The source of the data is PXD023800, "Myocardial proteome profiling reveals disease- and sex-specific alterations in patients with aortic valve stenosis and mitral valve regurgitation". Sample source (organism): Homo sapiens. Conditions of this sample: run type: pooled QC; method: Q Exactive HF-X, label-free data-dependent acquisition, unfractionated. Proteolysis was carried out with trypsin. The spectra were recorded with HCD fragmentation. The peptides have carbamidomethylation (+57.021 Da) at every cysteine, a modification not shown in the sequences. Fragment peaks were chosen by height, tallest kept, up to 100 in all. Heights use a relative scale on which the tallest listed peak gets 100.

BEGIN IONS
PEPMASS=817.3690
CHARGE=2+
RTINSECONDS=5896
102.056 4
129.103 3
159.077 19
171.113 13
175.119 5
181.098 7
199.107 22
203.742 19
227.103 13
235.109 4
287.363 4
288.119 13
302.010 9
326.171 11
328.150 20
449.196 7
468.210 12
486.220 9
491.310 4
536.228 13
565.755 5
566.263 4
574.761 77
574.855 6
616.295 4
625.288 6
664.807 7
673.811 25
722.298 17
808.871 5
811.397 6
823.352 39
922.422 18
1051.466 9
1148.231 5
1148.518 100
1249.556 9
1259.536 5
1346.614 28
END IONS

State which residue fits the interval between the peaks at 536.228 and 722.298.
For a gap of 186.070, the match is tryptophan (W), with residue mass 186.079.

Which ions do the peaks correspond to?
- y1+, 175.119
- y4+, 449.196
- y5+, 536.228
- y6+, 722.298
- y7+, 823.352
- y8+, 922.422
- y9+, 1051.466
- y10+, 1148.518
- y10++, 574.761
- y11+, 1249.556
- y11++, 625.288
- y12+, 1346.614
- y12++, 673.811
- b2+, 159.077
- b3+, 288.119
- b5+, 486.220
- y10-H2O++, 565.755
- y12-H2O++, 664.807
- b5-H2O+, 468.210
- internal PT-CO, 171.113
- internal PT-H2O, 181.098
- internal PT, 199.107
- internal EP, 227.103
- internal PEV, 326.171
- internal EPT, 328.150
- immonium E, 102.056

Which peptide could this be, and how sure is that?
TGEPTPEVTWSCGGR (99%)

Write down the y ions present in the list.
y1, y4, y5, y6, y7, y8, y9, y10, y11 and y12.

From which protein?
Titin (TTN, Q8WZ42), residues 34280 to 34294.

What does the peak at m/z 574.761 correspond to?
It is y10++ at m/z 574.761: the last 10 residues (PEVTWSCGGR), charge 2+.